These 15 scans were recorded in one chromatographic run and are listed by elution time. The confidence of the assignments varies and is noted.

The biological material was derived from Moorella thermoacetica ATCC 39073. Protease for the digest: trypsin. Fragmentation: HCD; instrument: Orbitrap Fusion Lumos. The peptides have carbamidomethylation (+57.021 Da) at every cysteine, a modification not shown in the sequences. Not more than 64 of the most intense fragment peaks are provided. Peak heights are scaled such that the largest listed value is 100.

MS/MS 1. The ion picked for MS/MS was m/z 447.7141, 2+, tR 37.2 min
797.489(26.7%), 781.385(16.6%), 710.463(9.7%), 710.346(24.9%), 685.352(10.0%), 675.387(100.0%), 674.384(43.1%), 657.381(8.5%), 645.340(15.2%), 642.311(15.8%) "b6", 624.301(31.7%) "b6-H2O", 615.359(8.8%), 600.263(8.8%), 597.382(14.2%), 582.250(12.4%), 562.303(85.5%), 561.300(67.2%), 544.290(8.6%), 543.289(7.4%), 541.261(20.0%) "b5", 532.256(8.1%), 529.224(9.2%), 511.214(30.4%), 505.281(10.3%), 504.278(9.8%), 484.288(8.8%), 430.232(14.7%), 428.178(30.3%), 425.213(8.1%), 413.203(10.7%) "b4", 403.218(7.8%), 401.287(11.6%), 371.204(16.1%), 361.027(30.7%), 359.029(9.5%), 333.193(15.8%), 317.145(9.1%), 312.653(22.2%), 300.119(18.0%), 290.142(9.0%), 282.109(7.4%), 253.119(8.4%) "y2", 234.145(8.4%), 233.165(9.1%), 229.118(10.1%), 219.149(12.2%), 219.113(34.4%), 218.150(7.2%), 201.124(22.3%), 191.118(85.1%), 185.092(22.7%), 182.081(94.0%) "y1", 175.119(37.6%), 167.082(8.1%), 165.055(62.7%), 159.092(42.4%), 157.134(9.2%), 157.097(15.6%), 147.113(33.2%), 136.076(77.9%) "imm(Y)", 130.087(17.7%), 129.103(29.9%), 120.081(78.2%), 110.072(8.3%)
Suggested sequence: LPSDQTAY
Chance of being right: 0.65
Alternatives: none in contention

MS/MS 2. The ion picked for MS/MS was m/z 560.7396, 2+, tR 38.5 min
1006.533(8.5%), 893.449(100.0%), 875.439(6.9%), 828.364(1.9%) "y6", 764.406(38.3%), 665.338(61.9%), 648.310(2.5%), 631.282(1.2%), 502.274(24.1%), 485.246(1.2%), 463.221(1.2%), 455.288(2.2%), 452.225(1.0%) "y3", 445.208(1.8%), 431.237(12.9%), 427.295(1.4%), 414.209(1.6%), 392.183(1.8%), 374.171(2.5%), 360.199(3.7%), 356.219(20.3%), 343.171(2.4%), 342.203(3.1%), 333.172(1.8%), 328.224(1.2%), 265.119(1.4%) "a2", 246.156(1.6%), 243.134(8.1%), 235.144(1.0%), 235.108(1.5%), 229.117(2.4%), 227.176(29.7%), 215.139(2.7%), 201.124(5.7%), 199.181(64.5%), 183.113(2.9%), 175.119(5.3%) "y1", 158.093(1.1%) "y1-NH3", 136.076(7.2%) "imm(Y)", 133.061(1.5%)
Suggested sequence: YEFNN(deam)NYR
Chance of being right: 0.20
Alternatives: YEFN(deam)NNYR (0.10)
Positional isomers that this scan does not fully resolve.

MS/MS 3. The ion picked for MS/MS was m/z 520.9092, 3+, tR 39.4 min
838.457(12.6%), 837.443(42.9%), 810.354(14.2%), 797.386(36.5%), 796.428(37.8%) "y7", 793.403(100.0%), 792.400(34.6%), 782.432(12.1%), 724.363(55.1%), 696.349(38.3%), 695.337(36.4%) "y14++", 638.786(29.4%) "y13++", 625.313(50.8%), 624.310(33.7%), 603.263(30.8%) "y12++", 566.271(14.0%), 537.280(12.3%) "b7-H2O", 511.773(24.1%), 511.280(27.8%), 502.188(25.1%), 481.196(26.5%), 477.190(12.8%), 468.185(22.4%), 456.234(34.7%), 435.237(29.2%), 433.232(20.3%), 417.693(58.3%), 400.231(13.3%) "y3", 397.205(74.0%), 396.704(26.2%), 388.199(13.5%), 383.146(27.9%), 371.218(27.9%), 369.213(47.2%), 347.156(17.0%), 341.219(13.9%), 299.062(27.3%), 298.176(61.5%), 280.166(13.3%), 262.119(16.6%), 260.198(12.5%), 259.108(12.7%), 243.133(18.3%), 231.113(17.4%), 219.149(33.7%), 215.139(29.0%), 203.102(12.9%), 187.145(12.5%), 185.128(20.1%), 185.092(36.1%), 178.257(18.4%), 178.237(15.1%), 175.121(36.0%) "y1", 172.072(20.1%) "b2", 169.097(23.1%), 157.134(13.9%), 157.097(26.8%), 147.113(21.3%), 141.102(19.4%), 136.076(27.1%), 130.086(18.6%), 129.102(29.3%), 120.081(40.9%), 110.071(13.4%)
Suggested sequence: GNLAGAAGDPGLEPQR with a calcium ion in place of two protons (+37.947 Da) (unlocalised)
Chance of being right: 0.40
Alternatives: none in contention

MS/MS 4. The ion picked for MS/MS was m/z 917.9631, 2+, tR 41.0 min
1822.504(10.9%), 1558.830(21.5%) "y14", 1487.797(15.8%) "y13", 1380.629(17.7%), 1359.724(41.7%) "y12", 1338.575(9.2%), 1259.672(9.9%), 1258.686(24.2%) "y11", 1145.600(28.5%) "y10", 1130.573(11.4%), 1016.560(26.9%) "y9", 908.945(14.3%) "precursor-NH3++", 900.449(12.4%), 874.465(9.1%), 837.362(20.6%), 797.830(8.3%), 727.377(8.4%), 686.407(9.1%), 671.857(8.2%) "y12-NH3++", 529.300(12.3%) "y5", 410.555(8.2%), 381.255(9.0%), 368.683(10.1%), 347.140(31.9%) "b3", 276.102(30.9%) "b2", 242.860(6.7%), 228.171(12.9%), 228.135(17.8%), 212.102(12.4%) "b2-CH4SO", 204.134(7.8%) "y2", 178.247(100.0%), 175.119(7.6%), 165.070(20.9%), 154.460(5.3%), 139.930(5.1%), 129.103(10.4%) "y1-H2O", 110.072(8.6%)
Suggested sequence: M(ox)QAQTLEVTMRPEVGK with an M+1 precursor
Chance of being right: 0.99
Alternatives: none in contention

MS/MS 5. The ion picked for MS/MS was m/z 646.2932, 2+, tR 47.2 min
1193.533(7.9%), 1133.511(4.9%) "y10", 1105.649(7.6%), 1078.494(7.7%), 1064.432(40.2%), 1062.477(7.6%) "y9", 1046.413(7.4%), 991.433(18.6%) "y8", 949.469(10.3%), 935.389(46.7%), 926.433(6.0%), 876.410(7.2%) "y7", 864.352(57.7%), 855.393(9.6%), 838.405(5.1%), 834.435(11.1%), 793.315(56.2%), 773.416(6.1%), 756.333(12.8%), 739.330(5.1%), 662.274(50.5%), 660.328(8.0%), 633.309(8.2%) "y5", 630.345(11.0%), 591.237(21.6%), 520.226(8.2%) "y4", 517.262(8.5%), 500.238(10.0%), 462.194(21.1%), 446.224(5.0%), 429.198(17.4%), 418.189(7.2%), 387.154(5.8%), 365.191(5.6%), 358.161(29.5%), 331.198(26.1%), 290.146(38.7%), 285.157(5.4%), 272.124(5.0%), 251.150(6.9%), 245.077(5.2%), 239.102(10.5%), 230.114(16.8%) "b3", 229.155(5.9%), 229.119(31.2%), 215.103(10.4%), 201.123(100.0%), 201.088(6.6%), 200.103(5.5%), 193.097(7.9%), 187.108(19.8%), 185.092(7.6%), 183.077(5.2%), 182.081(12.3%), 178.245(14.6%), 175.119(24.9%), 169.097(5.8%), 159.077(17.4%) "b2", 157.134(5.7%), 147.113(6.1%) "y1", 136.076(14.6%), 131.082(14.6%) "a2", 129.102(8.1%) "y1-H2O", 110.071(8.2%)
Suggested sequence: SAAAN(deam)GWLDEEK
Chance of being right: 0.90
Alternatives: none in contention

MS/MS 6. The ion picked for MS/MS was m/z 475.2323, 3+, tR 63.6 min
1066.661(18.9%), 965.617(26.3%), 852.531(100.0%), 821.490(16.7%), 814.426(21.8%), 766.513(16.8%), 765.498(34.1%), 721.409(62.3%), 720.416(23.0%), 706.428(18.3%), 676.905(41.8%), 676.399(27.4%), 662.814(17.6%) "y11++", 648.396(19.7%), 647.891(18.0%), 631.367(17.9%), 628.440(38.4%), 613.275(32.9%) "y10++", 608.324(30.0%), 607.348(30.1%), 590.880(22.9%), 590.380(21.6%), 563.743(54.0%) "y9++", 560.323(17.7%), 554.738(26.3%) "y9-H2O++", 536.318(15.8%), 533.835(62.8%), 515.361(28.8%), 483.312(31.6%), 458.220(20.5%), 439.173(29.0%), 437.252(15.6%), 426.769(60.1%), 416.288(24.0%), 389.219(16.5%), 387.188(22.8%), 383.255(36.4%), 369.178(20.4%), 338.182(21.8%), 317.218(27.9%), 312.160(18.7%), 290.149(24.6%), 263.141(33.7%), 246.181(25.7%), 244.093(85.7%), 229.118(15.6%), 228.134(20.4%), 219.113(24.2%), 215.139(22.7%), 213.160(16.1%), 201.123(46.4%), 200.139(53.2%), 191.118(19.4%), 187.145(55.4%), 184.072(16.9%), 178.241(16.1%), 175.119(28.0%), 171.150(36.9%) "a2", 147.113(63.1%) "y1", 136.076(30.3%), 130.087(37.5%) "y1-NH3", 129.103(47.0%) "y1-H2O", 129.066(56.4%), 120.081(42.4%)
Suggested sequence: VVVPMEDEVQIK with a calcium ion in place of two protons (+37.947 Da); the site is not settled
Chance of being right: 0.40
Alternatives: none in contention

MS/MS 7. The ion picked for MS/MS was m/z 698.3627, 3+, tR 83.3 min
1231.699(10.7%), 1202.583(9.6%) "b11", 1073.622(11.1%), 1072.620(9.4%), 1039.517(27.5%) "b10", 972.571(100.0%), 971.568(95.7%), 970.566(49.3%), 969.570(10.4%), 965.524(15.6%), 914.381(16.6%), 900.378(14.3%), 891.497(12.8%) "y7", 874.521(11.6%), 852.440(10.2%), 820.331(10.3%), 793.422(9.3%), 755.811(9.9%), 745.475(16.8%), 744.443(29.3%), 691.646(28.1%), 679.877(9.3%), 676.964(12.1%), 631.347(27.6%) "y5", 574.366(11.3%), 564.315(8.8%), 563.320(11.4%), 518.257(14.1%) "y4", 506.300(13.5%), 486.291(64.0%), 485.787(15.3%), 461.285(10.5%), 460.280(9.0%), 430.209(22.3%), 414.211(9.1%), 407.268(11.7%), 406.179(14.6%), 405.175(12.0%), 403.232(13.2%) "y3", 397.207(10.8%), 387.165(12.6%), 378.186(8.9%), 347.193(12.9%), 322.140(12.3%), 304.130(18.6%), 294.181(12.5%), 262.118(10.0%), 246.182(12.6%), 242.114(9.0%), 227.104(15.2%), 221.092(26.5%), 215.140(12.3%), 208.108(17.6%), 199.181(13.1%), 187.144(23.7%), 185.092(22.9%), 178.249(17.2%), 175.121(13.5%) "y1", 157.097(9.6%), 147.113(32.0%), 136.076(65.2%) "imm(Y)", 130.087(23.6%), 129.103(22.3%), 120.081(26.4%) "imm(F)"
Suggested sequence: TGLVRPGNEDYFILDVER
Chance of being right: 0.85
Alternatives: none in contention

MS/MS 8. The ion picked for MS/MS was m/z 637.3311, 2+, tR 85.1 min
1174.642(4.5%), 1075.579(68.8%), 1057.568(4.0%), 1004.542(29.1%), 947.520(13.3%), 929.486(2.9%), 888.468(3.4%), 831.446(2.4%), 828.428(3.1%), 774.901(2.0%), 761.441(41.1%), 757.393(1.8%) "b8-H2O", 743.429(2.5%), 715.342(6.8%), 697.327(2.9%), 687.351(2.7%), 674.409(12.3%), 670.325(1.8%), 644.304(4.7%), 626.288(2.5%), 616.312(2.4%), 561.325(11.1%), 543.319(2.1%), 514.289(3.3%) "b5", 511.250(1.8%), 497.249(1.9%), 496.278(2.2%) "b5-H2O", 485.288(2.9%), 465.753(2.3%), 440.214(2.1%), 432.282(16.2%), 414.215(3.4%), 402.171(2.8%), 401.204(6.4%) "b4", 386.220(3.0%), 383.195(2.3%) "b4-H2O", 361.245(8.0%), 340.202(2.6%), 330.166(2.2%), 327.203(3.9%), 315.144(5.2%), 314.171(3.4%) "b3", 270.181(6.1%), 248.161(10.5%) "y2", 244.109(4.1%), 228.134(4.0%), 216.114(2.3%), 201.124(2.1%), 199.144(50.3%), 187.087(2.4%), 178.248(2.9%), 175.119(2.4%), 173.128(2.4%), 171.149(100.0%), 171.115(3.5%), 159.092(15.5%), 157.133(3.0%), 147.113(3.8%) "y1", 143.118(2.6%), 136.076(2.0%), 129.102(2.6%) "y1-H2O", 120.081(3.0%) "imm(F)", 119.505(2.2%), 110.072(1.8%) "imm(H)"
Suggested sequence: EIASIGGFGGHTK
Chance of being right: 0.55
Alternatives: none in contention

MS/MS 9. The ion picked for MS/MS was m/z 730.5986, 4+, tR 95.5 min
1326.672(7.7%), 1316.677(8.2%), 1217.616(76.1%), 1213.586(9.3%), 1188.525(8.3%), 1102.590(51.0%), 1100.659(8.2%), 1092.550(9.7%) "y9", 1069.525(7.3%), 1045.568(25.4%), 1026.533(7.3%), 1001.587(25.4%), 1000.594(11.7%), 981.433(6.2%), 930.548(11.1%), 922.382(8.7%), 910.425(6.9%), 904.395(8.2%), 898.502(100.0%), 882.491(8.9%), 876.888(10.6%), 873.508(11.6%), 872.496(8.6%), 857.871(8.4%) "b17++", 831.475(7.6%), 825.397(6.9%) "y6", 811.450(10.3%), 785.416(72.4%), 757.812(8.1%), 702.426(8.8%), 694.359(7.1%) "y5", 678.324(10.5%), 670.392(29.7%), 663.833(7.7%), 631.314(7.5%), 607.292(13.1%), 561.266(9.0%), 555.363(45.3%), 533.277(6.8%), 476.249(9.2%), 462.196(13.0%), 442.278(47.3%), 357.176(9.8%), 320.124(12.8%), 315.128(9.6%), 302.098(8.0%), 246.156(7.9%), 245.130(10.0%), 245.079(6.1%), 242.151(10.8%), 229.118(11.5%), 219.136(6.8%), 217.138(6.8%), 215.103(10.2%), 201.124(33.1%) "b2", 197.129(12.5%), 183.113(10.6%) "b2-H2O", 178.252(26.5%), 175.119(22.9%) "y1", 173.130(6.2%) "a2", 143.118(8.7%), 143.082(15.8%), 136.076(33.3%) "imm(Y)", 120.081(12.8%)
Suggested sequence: LSPAGSQHIQDLDEAGGIPAVMNELYR with a potassium ion in place of a proton (+37.956 Da) (unlocalised)
Chance of being right: 0.40
Alternatives: none in contention

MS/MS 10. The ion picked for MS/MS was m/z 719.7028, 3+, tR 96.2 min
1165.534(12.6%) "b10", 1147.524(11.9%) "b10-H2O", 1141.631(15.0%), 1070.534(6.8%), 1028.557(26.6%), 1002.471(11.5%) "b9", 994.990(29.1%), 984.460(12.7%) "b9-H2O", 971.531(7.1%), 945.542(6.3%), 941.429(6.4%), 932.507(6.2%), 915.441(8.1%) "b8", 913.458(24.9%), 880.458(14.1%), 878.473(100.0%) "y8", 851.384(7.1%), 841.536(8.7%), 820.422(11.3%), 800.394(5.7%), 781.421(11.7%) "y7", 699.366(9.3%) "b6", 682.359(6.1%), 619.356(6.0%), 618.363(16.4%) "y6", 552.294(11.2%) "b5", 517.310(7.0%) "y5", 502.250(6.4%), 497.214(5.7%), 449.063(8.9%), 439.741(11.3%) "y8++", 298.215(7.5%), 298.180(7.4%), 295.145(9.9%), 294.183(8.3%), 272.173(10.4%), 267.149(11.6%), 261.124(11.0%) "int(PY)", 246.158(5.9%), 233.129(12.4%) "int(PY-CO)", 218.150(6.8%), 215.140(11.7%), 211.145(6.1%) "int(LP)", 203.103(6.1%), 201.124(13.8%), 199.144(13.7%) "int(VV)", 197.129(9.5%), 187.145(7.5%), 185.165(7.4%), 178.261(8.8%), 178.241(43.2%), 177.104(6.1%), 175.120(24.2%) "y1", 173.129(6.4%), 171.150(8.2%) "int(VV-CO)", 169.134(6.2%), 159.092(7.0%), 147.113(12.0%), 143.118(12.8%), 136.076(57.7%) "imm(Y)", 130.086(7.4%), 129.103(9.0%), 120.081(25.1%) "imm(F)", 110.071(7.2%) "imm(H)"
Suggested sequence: MHIGIFTDSYLPYTSGVVR with an M+1 precursor
Chance of being right: 0.99
Alternatives: none in contention

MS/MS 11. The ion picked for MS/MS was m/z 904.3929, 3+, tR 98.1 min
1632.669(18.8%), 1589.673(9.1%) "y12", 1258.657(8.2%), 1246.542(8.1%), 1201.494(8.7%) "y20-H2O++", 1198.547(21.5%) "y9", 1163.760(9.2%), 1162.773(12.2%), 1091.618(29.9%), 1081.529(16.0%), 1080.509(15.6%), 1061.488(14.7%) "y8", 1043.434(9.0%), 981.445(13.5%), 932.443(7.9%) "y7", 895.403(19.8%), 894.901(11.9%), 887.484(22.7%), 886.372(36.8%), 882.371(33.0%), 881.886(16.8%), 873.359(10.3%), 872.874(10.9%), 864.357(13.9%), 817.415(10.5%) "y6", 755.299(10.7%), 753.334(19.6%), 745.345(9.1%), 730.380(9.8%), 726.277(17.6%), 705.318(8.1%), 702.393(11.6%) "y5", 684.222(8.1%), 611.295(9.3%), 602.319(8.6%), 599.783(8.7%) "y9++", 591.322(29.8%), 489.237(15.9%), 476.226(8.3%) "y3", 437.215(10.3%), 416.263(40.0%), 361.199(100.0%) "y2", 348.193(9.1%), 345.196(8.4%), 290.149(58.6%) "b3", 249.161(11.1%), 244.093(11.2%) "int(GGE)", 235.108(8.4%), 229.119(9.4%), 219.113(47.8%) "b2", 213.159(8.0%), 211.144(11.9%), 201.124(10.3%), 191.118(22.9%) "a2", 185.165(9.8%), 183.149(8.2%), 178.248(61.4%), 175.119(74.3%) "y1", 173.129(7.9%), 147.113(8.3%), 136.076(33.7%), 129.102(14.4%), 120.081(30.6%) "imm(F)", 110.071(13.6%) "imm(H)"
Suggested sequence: FAAMVNENGGEDFEHEDDLLDWR with an M+2 precursor
Chance of being right: 0.95
Alternatives: none in contention

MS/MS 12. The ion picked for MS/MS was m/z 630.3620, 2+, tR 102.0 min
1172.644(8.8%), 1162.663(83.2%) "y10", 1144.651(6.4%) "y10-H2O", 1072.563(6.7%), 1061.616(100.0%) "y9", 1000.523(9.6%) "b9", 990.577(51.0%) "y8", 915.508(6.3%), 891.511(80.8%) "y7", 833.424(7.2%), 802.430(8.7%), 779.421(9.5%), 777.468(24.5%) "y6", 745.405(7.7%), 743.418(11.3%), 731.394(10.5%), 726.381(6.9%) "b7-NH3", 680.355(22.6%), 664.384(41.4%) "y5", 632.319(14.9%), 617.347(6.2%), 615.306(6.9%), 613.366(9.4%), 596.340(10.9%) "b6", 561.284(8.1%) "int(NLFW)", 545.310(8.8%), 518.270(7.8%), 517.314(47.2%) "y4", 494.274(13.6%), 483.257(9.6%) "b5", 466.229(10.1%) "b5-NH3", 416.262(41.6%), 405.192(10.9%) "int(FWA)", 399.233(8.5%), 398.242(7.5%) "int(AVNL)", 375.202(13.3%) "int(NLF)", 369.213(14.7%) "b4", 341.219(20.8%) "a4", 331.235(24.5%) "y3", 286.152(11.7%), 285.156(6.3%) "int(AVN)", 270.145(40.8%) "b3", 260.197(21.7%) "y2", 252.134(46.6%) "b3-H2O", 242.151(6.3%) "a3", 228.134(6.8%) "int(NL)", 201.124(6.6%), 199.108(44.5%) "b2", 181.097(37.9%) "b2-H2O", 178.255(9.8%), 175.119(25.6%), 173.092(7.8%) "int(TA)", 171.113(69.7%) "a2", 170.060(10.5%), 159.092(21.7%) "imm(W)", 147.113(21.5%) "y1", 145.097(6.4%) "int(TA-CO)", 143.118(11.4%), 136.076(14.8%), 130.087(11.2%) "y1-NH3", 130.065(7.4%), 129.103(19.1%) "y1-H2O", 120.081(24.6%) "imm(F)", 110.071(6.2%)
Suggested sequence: PTAVNLFWALK
Chance of being right: 0.99
Alternatives: none in contention

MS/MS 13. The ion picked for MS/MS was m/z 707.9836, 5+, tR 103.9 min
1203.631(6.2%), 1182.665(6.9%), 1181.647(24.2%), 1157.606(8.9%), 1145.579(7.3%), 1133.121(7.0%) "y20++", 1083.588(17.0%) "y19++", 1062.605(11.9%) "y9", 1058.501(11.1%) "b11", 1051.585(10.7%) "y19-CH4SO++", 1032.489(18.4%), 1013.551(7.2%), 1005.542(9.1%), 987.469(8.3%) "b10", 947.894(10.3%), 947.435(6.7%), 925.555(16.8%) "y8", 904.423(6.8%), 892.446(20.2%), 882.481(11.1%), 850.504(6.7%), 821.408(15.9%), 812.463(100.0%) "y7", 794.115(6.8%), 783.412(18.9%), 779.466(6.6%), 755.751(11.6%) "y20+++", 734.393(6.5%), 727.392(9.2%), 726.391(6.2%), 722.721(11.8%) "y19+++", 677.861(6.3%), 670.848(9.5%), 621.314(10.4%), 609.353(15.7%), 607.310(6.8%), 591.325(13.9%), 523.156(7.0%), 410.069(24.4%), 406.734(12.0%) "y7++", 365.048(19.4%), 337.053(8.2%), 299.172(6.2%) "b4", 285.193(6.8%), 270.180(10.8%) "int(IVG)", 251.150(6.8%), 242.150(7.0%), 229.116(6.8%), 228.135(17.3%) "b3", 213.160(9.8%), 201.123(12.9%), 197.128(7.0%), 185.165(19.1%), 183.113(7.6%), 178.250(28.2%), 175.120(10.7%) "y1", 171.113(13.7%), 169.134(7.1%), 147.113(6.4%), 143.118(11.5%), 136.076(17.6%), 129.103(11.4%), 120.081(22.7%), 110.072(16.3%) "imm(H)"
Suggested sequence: AGVATTDIEEAVIVGNTAM(ox)HHLLLHLPVEQLAR with an M+1 precursor
Chance of being right: 0.90
Alternatives: none in contention

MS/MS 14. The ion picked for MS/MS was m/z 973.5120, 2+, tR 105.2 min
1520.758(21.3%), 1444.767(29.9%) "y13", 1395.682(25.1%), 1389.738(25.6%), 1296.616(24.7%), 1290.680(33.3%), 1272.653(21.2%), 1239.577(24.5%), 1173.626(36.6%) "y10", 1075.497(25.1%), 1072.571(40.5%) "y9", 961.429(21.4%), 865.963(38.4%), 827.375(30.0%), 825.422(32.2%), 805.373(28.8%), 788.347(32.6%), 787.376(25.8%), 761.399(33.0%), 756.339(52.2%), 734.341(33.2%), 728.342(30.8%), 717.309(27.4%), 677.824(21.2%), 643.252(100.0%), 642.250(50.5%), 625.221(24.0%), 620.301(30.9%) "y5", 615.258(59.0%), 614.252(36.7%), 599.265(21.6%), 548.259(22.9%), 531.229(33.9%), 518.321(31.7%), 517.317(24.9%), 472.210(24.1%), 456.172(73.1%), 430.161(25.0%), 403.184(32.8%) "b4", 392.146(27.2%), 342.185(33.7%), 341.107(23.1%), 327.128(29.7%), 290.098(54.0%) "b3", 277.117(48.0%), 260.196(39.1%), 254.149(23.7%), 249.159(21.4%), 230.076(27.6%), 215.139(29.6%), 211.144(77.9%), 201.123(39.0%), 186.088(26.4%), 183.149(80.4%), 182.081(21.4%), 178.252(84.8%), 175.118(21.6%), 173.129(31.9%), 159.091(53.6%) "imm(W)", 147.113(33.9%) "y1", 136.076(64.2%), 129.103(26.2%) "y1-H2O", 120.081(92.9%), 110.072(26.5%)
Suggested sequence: SSDLVTAVTPLLEEGTWK
Chance of being right: 0.85
Alternatives: none in contention

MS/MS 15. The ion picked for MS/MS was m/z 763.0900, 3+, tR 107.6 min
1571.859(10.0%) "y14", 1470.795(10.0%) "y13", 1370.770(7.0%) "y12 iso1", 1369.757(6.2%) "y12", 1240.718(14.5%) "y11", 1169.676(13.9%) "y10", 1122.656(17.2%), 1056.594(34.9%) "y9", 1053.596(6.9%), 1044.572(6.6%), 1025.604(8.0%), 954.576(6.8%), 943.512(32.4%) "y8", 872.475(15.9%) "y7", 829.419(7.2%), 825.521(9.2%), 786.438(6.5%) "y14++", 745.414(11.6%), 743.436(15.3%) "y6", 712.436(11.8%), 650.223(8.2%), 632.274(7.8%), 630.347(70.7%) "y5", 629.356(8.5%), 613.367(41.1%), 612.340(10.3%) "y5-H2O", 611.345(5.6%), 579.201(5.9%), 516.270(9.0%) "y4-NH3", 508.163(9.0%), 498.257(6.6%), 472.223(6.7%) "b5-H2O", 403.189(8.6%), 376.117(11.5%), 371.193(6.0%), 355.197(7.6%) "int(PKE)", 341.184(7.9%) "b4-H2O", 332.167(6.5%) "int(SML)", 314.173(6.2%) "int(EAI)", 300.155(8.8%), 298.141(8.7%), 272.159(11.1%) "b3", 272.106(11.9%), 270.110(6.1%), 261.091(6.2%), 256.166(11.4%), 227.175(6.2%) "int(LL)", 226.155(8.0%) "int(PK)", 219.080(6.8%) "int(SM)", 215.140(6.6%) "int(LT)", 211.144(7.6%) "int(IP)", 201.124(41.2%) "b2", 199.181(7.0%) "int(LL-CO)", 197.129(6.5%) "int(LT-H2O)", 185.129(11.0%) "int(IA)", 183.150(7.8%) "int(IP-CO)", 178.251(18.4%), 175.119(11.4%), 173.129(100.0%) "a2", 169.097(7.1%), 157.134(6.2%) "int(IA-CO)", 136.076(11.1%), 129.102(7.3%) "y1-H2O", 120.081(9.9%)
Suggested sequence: SIASMLLTTEAIIAEIPKEEK
Chance of being right: 0.99
Alternatives: none in contention